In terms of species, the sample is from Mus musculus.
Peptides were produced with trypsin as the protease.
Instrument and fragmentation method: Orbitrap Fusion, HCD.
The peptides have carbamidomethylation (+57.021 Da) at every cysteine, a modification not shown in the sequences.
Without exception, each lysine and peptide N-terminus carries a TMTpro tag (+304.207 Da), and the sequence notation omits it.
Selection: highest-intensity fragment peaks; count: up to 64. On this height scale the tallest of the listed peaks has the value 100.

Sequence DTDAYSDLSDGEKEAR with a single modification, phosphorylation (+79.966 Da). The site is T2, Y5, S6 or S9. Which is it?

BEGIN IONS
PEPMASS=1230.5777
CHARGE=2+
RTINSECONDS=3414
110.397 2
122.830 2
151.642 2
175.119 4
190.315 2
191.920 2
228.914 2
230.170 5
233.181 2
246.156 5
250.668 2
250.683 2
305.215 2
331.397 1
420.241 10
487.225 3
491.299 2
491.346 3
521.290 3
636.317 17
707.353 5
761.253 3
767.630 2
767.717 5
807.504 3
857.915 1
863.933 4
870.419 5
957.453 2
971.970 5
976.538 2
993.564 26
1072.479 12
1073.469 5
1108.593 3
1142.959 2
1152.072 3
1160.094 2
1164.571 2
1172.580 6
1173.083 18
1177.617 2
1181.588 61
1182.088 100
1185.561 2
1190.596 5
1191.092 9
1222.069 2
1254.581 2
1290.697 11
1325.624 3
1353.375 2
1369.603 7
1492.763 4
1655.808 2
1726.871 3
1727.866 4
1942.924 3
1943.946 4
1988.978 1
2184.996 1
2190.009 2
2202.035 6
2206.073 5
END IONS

Agreement with b6 at 957.453, b7 at 1072.479 and b8 at 1185.561 is found for S9 but not for S6. The ion evidence from b5 at 870.419, b7 at 1072.479 and b8 at 1185.561 matches a modified S9 and not a modification on Y5. The modification must be on S9, not on T2, to fit b3 at 636.317, b4 at 707.353 and b7 at 1072.479. The position is S9, as in DTDAYSDLS[Phospho]DGEKEAR.

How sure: 0.99
Fragment matches: 175.119: y1; 246.156: y2; 305.215: whole tag; 420.241: b1; 521.290: b2; 636.317: b3; 707.353: b4; 807.504: y4; 863.933: y13-98^2; 870.419: b5; 957.453: b6; 971.970: y15-98^2; 976.538: y6-17; 993.564: y6; 1072.479: b7; 1108.593: y7; 1177.617: y8-98; 1181.588: precursor-98^2; 1182.088: precursor-98^2 M+1; 1185.561: b8; 1222.069: precursor-17^2; 1254.581: b9-98; 1290.697: y9-98; 1369.603: b10-98; 1492.763: y11-98; 1655.808: y12-98; 1726.871: y13-98; 1727.866: y13-98 M+1; 1942.924: y15-98